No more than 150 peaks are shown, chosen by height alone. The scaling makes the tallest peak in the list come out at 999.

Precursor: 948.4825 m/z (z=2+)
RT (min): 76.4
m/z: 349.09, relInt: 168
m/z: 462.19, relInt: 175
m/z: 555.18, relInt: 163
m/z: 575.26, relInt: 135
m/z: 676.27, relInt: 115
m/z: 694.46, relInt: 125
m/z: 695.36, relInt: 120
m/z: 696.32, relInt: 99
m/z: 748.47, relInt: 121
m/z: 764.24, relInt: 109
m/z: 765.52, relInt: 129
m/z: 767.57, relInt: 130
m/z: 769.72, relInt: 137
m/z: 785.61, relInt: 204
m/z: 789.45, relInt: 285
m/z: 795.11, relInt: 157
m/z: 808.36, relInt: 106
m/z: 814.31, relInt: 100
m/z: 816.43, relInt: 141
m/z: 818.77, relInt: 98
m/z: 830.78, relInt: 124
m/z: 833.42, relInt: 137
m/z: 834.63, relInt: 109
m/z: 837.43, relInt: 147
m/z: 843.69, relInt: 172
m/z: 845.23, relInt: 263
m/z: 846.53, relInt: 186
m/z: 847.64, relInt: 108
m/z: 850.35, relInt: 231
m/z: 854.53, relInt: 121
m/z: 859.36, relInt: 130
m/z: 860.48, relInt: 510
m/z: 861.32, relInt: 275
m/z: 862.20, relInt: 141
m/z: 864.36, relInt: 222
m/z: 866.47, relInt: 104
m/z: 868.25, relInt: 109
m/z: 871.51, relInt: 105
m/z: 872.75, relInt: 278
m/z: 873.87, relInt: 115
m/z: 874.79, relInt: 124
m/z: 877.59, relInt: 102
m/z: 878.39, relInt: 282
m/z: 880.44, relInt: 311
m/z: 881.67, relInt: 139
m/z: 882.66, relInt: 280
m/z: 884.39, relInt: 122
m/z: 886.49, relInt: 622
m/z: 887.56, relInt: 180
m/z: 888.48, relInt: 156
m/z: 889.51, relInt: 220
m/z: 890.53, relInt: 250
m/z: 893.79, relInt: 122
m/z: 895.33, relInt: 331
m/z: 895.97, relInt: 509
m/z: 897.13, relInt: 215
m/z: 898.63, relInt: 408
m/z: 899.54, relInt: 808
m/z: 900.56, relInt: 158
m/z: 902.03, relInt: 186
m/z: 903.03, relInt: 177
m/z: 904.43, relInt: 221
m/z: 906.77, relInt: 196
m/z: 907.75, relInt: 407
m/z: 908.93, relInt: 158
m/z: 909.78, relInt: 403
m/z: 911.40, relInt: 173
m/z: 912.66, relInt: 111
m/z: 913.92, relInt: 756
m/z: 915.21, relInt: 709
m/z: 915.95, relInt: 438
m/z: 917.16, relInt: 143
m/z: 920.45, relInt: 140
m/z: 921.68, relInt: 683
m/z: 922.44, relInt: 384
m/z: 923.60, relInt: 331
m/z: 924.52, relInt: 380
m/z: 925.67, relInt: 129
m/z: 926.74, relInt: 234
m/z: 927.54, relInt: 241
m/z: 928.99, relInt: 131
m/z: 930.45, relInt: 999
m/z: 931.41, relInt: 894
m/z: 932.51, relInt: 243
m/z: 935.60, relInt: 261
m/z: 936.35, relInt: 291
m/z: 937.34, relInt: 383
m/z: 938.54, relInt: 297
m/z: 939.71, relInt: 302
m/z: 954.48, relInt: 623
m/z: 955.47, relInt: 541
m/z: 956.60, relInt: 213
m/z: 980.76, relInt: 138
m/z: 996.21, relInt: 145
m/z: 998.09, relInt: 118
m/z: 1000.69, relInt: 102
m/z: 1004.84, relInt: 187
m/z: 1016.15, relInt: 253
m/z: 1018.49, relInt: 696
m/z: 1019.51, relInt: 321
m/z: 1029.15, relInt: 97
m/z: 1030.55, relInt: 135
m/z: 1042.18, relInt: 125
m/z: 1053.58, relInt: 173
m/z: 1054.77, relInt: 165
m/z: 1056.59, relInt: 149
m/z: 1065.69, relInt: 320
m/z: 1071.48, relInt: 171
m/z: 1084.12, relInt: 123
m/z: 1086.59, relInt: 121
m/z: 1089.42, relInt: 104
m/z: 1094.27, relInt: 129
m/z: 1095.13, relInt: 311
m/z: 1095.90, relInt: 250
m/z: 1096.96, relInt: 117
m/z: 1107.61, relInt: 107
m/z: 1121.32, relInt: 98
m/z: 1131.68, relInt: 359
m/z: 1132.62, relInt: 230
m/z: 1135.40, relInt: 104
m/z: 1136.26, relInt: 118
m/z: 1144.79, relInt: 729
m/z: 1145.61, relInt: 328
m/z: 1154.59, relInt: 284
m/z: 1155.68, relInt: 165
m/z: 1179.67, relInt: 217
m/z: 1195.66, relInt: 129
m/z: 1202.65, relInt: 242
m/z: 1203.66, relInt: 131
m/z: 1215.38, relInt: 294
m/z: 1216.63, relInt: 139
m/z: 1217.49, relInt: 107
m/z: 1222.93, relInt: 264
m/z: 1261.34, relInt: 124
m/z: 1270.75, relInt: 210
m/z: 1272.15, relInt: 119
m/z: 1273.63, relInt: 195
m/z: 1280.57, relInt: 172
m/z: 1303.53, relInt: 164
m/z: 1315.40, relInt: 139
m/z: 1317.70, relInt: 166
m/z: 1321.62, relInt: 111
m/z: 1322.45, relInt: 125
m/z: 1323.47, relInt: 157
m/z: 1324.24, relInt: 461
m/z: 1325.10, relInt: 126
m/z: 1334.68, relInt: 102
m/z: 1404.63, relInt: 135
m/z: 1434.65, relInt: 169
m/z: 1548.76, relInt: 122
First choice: FENTSDALSAATLLIDSK
Est. probability: 65%
Close rivals: FENTSDALSAATLIIDSK, probability 30%
Leucine and isoleucine cannot be told apart here.
Precursor neutral mass: 1894.950 Da
Fragment ions under the best match: 349.09: y3 +DSK, 462.19: y4 +I, 575.26: y5 +L, 789.45: y7 +TL, 860.48: y8 +A, 1018.49: y10 +SA, 1131.68: y11 +L, 1202.65: y12 +A, 1317.70: y13 +D, 1404.63: y14 +S, 878.39: b8, 1321.62: b13, 1434.65: b14 +L, 676.27: b6-H2O, 1089.42: b11-H2O, 1303.53: b13-H2O, 850.35: a8, 939.71: parent-H2O 2+, 1019.51: y10 M+1, 1132.62: y11 M+1, 1203.66: y12 M+1

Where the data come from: Digest: trypsin. Ion dissociation was performed by CID. Fragment masses are of low resolution, good to about 0.5 m/z.